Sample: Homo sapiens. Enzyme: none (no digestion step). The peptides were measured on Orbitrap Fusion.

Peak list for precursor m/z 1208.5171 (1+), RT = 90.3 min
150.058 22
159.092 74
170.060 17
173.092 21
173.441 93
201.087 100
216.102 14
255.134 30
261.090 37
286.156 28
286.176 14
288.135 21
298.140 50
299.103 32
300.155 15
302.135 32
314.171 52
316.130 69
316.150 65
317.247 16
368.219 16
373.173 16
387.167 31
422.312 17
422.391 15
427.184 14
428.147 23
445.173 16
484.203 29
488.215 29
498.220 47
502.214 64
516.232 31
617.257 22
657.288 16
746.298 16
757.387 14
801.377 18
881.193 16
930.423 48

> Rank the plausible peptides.
AEISDVWEEM
Certainty: 99%

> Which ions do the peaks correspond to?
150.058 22 y1
159.092 74 imm W
170.060 17 n/a
173.092 21 a2
173.441 93 n/a
201.087 100 b2
216.102 14 n/a
255.134 30 n/a
261.090 37 y2-H2O
286.156 28 n/a
286.176 14 a3
288.135 21 n/a
298.140 50 internal-ISD-H2O
299.103 32 n/a
300.155 15 n/a
302.135 32 internal-SDV
314.171 52 b3
316.130 69 n/a
316.150 65 internal-ISD
317.247 16 n/a
368.219 16 n/a
373.173 16 n/a
387.167 31 n/a
422.312 17 n/a
422.391 15 n/a
427.184 14 n/a
428.147 23 n/a
445.173 16 internal-WEE
484.203 29 n/a
488.215 29 internal-SDVW
498.220 47 b5-H2O
502.214 64 n/a
516.232 31 b5
617.257 22 n/a
657.288 16 n/a
746.298 16 n/a
757.387 14 n/a
801.377 18 b7
881.193 16 n/a
930.423 48 b8

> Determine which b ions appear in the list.
b2, b3, b5, b7 and b8.

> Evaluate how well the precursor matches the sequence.
+2.6 ppm, based on a calculated m/z of 1208.5140.

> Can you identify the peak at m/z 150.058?
The ion at m/z 150.058 is y1, corresponding to the last residue (M), charge 1+.